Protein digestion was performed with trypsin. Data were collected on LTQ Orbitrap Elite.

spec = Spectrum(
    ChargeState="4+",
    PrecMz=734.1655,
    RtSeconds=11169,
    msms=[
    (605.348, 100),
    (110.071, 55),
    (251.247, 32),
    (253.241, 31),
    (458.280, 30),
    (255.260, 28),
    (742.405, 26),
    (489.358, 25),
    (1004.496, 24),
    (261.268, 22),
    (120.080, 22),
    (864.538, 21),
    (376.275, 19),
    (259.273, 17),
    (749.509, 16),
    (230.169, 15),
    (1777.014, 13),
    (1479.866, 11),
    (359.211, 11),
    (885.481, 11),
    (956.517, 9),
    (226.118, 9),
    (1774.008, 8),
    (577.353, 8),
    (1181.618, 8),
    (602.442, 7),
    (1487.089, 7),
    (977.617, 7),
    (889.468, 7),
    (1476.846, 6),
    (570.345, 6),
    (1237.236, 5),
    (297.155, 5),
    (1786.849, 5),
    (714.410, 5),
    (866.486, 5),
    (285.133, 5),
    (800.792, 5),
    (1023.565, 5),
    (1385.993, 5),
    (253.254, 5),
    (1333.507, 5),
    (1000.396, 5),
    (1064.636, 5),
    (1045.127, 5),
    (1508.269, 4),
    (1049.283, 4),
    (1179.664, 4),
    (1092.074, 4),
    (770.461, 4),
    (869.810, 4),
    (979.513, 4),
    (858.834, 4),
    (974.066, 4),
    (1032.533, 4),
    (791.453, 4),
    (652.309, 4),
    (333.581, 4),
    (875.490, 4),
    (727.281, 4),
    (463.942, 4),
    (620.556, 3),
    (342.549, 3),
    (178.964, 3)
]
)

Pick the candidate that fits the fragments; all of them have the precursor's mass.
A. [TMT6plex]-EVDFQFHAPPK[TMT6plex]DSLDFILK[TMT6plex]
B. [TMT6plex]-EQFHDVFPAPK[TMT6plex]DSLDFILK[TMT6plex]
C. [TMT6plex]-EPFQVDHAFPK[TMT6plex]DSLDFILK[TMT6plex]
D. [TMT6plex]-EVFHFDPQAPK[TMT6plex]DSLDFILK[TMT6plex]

D, namely [TMT6plex]-EVFHFDPQAPK[TMT6plex]DSLDFILK[TMT6plex]. Matched fragment ions of the b and y series: 10 for A, 9 for B, 9 for C and 13 for D.

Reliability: 0.99
Assigned peaks: imm. H = 110.071, imm. F = 120.080, internal PQ = 226.118, whole tag = 230.169, internal FH = 285.133, internal PQA = 297.155, b_1 = 359.211, y_1 = 376.275, b_2 = 458.280, y_2 = 489.358, internal PK[TMT6plex]D = 570.345, a_3 = 577.353, y_3 = 602.442, b_3 = 605.348, a_4 = 714.410, b_4 = 742.405, y_4 = 749.509, internal PK[TMT6plex]DSL = 770.461, y_5 = 864.538, internal PQAPK[TMT6plex]D = 866.486, internal PK[TMT6plex]DSLD = 885.481, b_5 = 889.468, y_6 = 977.617, b_6 = 1004.496, y_8 = 1179.664